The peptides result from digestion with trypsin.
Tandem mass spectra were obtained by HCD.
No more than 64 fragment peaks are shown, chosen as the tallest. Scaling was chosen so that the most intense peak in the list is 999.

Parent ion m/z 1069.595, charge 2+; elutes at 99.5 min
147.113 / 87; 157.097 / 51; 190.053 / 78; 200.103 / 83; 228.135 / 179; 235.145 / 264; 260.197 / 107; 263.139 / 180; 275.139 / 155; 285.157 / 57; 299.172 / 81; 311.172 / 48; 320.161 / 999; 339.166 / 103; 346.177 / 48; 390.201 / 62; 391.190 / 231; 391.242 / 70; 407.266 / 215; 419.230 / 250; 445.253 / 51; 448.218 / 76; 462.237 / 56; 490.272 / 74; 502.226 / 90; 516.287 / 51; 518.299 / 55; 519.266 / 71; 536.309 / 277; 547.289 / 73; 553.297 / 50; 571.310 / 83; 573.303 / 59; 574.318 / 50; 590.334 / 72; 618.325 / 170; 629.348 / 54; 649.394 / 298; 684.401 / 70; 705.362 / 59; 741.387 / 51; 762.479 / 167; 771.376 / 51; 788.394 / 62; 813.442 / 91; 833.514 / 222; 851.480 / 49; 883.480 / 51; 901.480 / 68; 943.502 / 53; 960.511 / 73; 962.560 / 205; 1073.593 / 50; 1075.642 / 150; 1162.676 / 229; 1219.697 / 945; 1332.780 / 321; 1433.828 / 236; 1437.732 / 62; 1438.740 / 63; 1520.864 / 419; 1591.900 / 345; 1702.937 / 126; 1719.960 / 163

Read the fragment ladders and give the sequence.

Taking the precursor at m/z 1069.595 with its charge of 2+, we get a neutral mass of 2137.175 Da.

y-ion series, C-terminus onward, starting at 19.018 (water plus a proton):
y1 147.113: +128.095 = K
y2 260.197: +113.084 = L/I
y3 407.266: +147.069 = F
y4 536.309: +129.043 = E
y5 649.394: +113.085 = L/I
y6 762.479: +113.085 = L/I
y7 833.514: +71.035 = A
y8 962.560: +129.046 = E
y9 1075.642: +113.082 = L/I
y10 1162.676: +87.034 = S
y11 1219.697: +57.021 = G
y12 1332.780: +113.083 = L/I
y13 1433.828: +101.048 = T
y14 1520.864: +87.036 = S
y15 1591.900: +71.036 = A
y16 1719.960: +128.060 = Q
Spacing between the final y ion and MH+: 418.22 = a gap (residues unknown)

From the N-terminus, the b series, with one proton (1.007) as its origin:
b ion 157.097: +156.090 = possibly R, or G + V (order not shown)
b ion 320.161: +163.064 = Y
b ion 419.230: +99.069 = V
b ion 547.289: +128.059 = Q
b ion 618.325: +71.036 = A
b ion 705.362: +87.037 = S

That gives [gap 156.090]YVQASTLGSLEALLEFLK; these steps do not settle the rest. L is written for L/I.

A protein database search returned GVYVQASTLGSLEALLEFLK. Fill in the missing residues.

Gap 156.090 -> GV (156.090)
The peptide's calculated mass is 2137.167 Da.

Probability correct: 99%
What each peak is: 147.11 y1; 260.20 y2; 407.27 y3; 536.31 y4; 649.39 y5; 762.48 y6; 833.51 y7; 962.56 y8; 1075.64 y9; 1162.68 y10; 1219.70 y11; 1332.78 y12; 1433.83 y13; 1520.86 y14; 1591.90 y15; 1719.96 y16; 157.10 b2; 320.16 b3; 419.23 b4; 547.29 b5; 618.33 b6; 705.36 b7; 518.30 y4-H2O; 1702.94 y16-NH3; 851.48 y16-H2O^2; 788.39 b8-H2O; 901.48 b9-H2O; 590.33 a6; 200.10 QA internal; 228.14 VQ internal; 235.15 VY-CO internal; 263.14 VY internal; 299.17 VQA internal; 390.20 LEF internal; 462.24 YVQA internal